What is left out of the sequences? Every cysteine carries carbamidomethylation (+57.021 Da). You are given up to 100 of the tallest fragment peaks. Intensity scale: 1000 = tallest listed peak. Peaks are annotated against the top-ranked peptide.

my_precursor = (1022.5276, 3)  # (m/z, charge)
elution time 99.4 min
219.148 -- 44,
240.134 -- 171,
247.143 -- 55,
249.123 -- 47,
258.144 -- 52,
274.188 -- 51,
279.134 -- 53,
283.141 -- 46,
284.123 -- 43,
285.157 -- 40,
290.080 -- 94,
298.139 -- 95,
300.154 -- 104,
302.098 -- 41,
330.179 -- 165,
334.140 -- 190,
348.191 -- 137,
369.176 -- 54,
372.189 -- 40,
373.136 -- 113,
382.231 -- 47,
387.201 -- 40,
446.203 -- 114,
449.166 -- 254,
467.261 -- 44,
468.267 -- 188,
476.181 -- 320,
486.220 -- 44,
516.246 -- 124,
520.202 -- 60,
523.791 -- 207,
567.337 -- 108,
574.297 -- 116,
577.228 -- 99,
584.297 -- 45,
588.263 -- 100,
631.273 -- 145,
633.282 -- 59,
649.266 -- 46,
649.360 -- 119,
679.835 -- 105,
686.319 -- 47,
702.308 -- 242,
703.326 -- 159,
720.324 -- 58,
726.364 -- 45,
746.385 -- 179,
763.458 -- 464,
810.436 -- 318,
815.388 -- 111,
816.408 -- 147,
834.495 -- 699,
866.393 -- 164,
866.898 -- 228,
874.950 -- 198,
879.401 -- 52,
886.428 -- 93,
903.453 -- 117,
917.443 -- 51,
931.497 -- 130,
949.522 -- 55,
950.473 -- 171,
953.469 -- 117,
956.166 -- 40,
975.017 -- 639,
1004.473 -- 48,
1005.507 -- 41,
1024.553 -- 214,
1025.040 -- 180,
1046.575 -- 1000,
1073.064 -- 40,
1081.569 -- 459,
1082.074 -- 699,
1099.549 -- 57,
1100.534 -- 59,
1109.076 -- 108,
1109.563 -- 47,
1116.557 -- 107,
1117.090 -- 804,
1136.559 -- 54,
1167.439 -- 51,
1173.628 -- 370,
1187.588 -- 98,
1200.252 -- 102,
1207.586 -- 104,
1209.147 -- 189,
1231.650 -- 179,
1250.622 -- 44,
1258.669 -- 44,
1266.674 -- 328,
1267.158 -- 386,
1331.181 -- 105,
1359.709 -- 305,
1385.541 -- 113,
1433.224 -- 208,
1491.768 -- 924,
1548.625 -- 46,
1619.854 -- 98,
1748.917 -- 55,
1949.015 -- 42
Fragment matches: 240.13 internal EK-H2O; 258.14 internal EK; 274.19 y2; 283.14 internal GQP; 284.12 internal PDA; 285.16 internal ANV; 300.15 internal DAL; 302.10 internal GED; 330.18 b3-H2O; 334.14 internal FGE; 348.19 b3; 372.19 internal ANVS; 373.14 internal GEDA; 382.23 y7(2+); 387.20 b4-H2O; 446.20 internal PYGQ; 449.17 internal FGED; 468.27 y4; 516.25 b5-H2O; 523.79 y10(2+); 567.34 y5; 631.27 b6-H2O; 702.31 b7-H2O; 720.32 b7; 746.39 y14(2+); 763.46 y7; 810.44 y15(2+); 815.39 b8-H2O; 834.50 y8; 874.95 y16(2+); 886.43 b9-H2O; 931.50 y17(2+); 949.52 y9; 975.02 y18(2+); 1024.55 y19(2+); 1046.58 y10; 1073.06 y20-NH3(2+); 1081.57 y20(2+); 1082.07 y20(2+) isotope; 1099.55 b11-H2O; 1100.53 b11-NH3; 1116.56 b21(2+); 1117.09 y21(2+); 1173.63 y22(2+); 1209.15 y23(2+); 1231.65 y12; 1266.67 y24(2+); 1331.18 y25(2+); 1359.71 y26(2+); 1433.22 y27(2+); 1491.77 y14; 1619.85 y15; 1748.92 y16; 1949.02 y18
Candidates:
  SIFGEDALANVSIEKPYGQPDAPVVGHVR (99%)
PTMs: none | Formula: C137H213N37O43 | Calculated monoisotopic mass: 3064.5618 Da | Intensity explained: 73% | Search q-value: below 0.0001 | Neutral mass: 3064.561 Da | Stretches of unproven order: S1-I2, P16-Y17, G18-Q19, P23-V24, G26-H27, V28-R29

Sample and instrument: Origin (species): Nematostella vectensis. Digestion was done with trypsin. Spectra were acquired by HCD fragmentation; the instrument was Q Exactive.